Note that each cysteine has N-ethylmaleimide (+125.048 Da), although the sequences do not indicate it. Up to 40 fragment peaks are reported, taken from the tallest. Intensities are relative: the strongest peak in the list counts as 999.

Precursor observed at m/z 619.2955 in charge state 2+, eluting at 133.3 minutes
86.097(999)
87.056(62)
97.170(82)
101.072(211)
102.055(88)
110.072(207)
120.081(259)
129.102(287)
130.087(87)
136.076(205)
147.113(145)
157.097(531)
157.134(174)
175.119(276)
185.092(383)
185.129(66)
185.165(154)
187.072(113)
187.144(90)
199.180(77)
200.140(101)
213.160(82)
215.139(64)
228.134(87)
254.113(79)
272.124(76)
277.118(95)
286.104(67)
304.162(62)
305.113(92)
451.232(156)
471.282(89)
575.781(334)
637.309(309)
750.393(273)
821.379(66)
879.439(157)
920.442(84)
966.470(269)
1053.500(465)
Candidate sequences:
1. SPSSELWFER, 0.99
PTMs: none; Explained intensity: 64%; Cleavages seen: 9 of 9; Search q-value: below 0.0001; Measured neutral mass: 1236.576 Da
Labelled peaks: 86.097: imm(L/I) | 157.097: a2 | 1053.500: y8 | 185.092: b2 | 575.781: y9²⁺ | 637.309: y4 | 175.119: y1 | 750.393: y5 | 966.470: y7 | 120.081: imm(F) | 879.439: y6 | 451.232: y3 | 277.118: internal FE | 102.055: imm(E) | 254.113: b3-H2O | 272.124: b3 | 304.162: y2

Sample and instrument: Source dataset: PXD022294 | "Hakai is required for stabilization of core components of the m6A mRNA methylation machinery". Species: Drosophila melanogaster. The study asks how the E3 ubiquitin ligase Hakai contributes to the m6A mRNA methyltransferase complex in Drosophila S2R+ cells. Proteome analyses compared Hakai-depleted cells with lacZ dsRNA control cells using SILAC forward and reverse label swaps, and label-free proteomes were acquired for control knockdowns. Sample details: strain: S2R+; material: cells; genotype: control knockdown (lacZ dsRNA). The protease used was trypsin. Data were collected with HCD fragmentation on Q Exactive Plus.